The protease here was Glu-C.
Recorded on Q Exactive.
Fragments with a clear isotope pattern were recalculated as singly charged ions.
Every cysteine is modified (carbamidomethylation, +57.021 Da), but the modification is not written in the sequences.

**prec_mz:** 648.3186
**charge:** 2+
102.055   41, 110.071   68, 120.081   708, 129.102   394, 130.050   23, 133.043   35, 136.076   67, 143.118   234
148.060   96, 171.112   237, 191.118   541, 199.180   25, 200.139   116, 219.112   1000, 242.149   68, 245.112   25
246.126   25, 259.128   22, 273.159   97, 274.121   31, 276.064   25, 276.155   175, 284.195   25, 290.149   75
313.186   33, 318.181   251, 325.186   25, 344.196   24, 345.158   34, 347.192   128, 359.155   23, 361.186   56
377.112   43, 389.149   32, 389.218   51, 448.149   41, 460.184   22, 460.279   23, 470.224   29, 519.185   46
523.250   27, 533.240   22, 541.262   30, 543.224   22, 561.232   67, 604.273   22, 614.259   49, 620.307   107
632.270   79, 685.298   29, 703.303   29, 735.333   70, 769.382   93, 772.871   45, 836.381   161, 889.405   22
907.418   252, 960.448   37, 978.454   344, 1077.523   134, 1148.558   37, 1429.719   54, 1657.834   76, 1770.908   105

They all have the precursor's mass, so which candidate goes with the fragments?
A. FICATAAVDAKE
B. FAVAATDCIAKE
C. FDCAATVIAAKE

Answer: B
Matched b and y ions stand at 4 for A, 13 for B and 4 for C.

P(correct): 99%
Matched peaks: [(219.112, "b(2)"), (120.081, "imm(F)"), (191.118, "a(2)"), (978.454, "y(9)"), (907.418, "y(8)"), (318.181, "b(3)"), (171.112, "int(AV)"), (143.118, "int(AV-CO)"), (276.155, "y(2)"), (836.381, "y(7)"), (1077.523, "y(10)"), (347.192, "y(3)"), (200.139, "int(AK)"), (620.307, "y(5)"), (148.060, "y(1)"), (735.333, "y(6)"), (242.149, "int(AVA)"), (389.218, "b(4)"), (377.112, "int(TDC)"), (448.149, "int(ATDC)"), (102.055, "imm(E)"), (960.448, "y(9)-H2O"), (133.043, "imm(C(cam))"), (345.158, "int(CIA)"), (313.186, "int(AVAA)"), (389.149, "int(DCI)"), (274.121, "int(CI)"), (276.064, "int(DC)"), (246.126, "int(CI-CO)"), (359.155, "int(AATD)"), (460.279, "y(4)"), (130.050, "y(1)-H2O"), (460.184, "int(DCIA)"), (889.405, "y(8)-H2O"), (259.128, "y(2)-NH3")]